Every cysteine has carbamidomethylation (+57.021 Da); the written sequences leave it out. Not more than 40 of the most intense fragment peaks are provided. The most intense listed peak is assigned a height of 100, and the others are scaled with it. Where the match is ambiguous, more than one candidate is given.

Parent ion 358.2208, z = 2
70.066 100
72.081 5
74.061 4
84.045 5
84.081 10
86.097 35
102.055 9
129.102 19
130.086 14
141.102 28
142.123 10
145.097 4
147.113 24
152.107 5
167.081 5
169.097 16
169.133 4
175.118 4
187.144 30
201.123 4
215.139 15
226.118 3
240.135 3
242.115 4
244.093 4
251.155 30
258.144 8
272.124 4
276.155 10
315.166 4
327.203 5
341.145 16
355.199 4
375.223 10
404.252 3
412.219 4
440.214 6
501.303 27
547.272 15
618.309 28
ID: LTPGSIK (0.80)
Assignments:
imm. P: 70.066
imm. T: 74.061
imm. K-NH3: 84.081
imm. L/I: 86.097
y1-H2O: 129.102
y1-NH3: 130.086
y1: 147.113
a2: 187.144
int SI: 201.123
b2: 215.139
int GSI-H2O: 240.135
int PGS: 242.115
y5++: 251.155
int GSI: 258.144
int PGSI: 355.199
y4: 404.252
y5: 501.303

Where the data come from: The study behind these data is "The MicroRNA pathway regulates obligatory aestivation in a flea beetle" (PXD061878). Derived from Psylliodes chrysocephalus. Recorded for this sample: material: whole body, adult females (pool of 4). Digested with trypsin. Run on Q Exactive, fragmented with HCD.